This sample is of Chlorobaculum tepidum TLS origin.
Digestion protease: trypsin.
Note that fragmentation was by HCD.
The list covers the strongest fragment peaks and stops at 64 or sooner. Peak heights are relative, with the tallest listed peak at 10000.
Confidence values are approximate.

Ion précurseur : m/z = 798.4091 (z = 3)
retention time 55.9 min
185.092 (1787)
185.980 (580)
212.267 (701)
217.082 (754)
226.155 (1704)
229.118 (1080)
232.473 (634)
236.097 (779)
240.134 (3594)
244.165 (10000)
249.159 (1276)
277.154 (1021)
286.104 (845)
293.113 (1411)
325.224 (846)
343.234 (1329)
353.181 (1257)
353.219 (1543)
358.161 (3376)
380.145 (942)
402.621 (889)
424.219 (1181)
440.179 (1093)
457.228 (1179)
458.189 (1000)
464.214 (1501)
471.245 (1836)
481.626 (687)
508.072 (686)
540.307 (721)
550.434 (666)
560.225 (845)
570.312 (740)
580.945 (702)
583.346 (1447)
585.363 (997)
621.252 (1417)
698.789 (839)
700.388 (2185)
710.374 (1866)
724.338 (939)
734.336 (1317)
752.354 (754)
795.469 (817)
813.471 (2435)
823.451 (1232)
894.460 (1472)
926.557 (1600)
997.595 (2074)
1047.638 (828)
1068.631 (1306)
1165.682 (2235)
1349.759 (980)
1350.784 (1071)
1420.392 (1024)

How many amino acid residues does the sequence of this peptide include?
A total of 22 residues.

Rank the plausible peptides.
TASSEYLYEPSPAAIIDELVPK, 99%

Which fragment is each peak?
int. PS 185.092; int. SE 217.082; y2-H2O 226.155; int. ID 229.118; int. PAA 240.134; y2 244.165; int. YL-CO 249.159; int. YL 277.154; int. EY 293.113; y3-H2O 325.224; y3 343.234; int. PSPA 353.181; int. PAAI 353.219; int. IDE 358.161; int. SEY 380.145; int. PSPAA 424.219; int. DELV 457.228; b5-H2O 458.189; int. IIDE 471.245; y11²⁺ 583.346; y5 585.363; b6-H2O 621.252; y6 700.388; b7-H2O 734.336; b7 752.354; y7-H2O 795.469; y7 813.471; y8 926.557; y9 997.595; y10 1068.631; y11 1165.682; y13 1349.759

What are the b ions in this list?
b7.